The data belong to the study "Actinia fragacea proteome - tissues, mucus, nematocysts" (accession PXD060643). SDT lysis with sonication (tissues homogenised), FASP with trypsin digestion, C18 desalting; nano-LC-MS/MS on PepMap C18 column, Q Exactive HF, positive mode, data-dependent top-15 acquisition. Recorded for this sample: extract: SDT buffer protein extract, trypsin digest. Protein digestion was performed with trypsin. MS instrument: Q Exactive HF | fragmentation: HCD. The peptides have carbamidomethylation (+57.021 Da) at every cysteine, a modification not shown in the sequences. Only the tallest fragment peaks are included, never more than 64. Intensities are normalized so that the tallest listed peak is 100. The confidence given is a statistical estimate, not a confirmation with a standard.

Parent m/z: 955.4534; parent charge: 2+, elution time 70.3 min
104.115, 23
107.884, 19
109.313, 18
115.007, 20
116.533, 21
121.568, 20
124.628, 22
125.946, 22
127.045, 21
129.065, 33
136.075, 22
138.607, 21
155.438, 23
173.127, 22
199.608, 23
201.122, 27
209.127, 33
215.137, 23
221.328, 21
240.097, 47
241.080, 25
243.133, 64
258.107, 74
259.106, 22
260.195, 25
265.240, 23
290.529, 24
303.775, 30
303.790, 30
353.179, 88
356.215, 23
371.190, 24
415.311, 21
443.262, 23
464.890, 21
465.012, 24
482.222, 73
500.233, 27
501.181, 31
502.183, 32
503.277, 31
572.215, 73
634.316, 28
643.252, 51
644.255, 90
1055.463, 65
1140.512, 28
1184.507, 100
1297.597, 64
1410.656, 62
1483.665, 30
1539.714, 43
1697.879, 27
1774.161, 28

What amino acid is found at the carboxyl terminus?
Lysine [K].

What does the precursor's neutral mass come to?
It comes to 1908.892 Da, via (m/z − 1.00728) × 2.

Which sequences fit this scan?
EQLELLEEEYMQDIK
Match probability: 99%

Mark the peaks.
- 136.075: immonium Y
- 215.137: int. LE-CO
- 240.097: b2-H2O
- 241.080: b2-NH3
- 243.133: int. LE
- 258.107: b2
- 260.195: y2
- 353.179: b3-H2O
- 356.215: int. LEL
- 371.190: b3
- 482.222: b4-H2O
- 500.233: b4
- 503.277: y4
- 634.316: y5
- 1055.463: y8
- 1184.507: y9
- 1297.597: y10
- 1410.656: y11
- 1539.714: y12

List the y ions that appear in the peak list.
y2, y4, y5, y8, y9, y10, y11 and y12.

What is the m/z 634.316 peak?
m/z 634.316 is due to y5, that is, the last 5 residues (MQDIK), charge 1+.